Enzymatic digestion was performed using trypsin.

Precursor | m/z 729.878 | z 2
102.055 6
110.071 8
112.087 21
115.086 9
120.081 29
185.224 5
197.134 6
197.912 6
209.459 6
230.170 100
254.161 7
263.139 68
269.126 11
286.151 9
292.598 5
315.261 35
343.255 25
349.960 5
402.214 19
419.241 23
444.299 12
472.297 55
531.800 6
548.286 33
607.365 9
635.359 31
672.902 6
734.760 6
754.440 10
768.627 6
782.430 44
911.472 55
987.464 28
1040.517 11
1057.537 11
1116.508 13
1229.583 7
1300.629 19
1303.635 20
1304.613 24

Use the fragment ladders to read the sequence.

The neutral mass calculated from the precursor m/z 729.878 and charge 2+ is 1457.741 Da.

Here is the y series, read from the C-terminus and starting from water plus a proton (19.018):
y2 263.139: +244.121 = perhaps F + P, or L/I + M (order unknown)
y3 419.241: +156.102 = R
y4 548.286: +129.045 = E
y? 987.464: +439.178 = unidentified residues
y? 1116.508: +129.044 = E
From the final y ion to the whole peptide (MH+): 342.24 = L/I with the terminal +229.16

b series, read from the N-terminus, starting from a proton (1.007):
b1 343.255: +342.248 = L/I with the terminal +229.16
b2 472.297: +129.042 = E
b3 635.359: +163.062 = Y
b4 782.430: +147.071 = F
b5 911.472: +129.042 = E
b6 1040.517: +129.045 = E
Delta mass, final b ion to full peptide (MH+ minus water): 400.22 = unidentified residues

The steps fix [TMT6plex]-LEYFEER[gap 244.121], where a mass stands for residues that they leave open. L = Leu or Ile.

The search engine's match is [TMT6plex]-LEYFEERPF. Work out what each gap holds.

PF accounts for the 244.121 gap (calc. 244.121).
The whole peptide comes to 1457.739 Da, against 1457.741 measured.

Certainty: near certain
Fragment matches:
- E immonium, 102.06
- R-NH3 immonium, 112.09
- F immonium, 120.08
- cleaved tag, 230.17
- int RP, 254.16
- y2, 263.14
- int ER, 286.15
- a1, 315.26
- b1, 343.26
- y3-NH3, 402.21
- y3, 419.24
- a2, 444.30
- b2, 472.30
- y4, 548.29
- a3, 607.37
- b3, 635.36
- a4, 754.44
- b4, 782.43
- b5, 911.47
- y7, 987.46
- b6, 1040.52
- y8, 1116.51